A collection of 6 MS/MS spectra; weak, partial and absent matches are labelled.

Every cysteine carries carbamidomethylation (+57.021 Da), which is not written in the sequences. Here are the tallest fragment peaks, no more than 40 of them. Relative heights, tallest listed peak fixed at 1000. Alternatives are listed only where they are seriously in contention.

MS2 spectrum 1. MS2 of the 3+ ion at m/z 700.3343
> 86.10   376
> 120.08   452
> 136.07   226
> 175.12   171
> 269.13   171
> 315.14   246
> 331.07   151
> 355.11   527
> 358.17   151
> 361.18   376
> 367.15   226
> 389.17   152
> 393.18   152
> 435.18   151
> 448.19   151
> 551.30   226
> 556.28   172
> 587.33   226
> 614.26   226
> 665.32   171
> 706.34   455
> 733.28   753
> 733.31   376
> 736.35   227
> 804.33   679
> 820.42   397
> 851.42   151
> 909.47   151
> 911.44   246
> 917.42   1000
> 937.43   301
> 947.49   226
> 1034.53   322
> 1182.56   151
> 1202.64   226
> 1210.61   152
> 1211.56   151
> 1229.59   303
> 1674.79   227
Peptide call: EQDAPITADQLLAPCDGER
Confidence in the match: very likely
Ion assignments: {"86.10": "imm L/I", "175.12": "y1+", "361.18": "y3+", "367.15": "y6++", "733.28": "y6+", "804.33": "y7+", "917.42": "y8+", "1182.56": "b11+"}

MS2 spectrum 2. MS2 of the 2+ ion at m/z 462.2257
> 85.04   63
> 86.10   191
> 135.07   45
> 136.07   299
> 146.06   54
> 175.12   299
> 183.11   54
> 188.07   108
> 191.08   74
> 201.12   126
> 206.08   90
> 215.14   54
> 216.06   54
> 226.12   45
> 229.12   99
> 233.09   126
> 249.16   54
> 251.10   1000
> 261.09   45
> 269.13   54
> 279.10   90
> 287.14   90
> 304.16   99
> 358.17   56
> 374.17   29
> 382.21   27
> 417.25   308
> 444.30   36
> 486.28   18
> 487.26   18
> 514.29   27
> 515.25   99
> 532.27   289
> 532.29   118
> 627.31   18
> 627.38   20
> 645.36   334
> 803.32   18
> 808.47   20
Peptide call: DYLDIER
Confidence in the match: near certain
Ion assignments: {"86.10": "imm L/I", "136.07": "imm Y", "175.12": "y1+", "229.12": "internal LD", "251.10": "a2+", "261.09": "b2-H2O+", "279.10": "b2+", "287.14": "y2-NH3+", "304.16": "y2+", "374.17": "b3-H2O+", "417.25": "y3+", "515.25": "y4-NH3+", "532.27": "y4+", "645.36": "y5+"}

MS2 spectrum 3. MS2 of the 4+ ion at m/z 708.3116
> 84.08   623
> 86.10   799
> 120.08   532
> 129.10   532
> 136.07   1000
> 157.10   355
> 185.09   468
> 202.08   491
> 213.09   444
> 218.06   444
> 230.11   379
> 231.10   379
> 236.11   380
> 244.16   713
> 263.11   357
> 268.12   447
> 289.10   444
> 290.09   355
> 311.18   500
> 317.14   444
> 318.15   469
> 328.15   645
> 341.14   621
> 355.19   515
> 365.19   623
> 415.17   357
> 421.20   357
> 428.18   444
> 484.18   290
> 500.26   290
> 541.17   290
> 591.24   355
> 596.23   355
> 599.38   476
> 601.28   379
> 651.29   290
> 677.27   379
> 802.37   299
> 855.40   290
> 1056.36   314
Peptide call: SPDQYGDNCEVCGATYSPTELIEPK
Confidence in the match: toss-up
Ion assignments: {"86.10": "imm L/I", "157.10": "a2+", "185.09": "b2+", "355.19": "y3-H2O+", "428.18": "b4+", "591.24": "b5+", "599.38": "y5+"}

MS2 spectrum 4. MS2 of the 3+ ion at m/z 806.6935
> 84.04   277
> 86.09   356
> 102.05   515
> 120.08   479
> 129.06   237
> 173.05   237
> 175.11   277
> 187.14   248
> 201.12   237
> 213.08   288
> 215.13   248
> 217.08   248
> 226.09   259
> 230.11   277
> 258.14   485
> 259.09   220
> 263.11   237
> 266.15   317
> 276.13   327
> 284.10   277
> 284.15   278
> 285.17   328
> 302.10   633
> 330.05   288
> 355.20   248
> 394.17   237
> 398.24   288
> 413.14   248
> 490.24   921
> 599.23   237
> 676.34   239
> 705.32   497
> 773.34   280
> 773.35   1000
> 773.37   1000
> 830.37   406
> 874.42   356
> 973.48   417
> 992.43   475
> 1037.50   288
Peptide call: DGEVTDFNFSGFEVTPADWER
Confidence in the match: very likely
Ion assignments: {"302.10": "b3+", "490.24": "y3+", "599.23": "b6-H2O+", "773.35": "y6+", "874.42": "y7+", "973.48": "y8+"}

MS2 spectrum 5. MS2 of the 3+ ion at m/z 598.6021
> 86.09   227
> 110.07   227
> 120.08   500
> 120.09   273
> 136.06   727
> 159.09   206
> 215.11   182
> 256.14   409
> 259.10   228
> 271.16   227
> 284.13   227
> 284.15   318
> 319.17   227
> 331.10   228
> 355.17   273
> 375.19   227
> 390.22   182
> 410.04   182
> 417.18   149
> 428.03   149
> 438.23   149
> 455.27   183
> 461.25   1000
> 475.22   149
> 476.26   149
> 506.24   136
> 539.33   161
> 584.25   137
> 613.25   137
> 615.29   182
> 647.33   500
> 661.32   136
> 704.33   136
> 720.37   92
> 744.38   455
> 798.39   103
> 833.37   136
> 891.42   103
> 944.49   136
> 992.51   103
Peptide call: GIS[+79.9663]YETATFPWAASGR
Confidence in the match: toss-up
Also possible: GISYET[+79.9663]ATFPWAASGR - long shot; GISY[+79.9663]ETATFPWAASGR - long shot
Ion assignments for the first candidate: {"86.09": "imm L/I", "215.11": "y2-NH3+", "319.17": "y3+", "390.22": "y4+", "461.25": "y5+", "647.33": "y6+", "704.33": "b7-H3PO4+", "744.38": "y7+", "992.51": "y9+"}

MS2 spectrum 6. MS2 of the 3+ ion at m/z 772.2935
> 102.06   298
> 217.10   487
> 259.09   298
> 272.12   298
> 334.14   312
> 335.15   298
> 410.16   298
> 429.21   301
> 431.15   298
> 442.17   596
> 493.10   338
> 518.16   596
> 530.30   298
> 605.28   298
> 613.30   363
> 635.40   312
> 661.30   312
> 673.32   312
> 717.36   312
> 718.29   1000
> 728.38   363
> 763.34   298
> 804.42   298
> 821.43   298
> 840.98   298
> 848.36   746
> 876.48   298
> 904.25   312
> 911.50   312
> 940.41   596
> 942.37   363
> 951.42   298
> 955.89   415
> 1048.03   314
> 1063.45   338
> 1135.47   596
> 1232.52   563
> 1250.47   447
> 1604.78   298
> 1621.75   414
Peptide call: unassigned

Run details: Taxon: Escherichia coli. Digestion enzyme: trypsin. Recorded on TripleTOF 5600.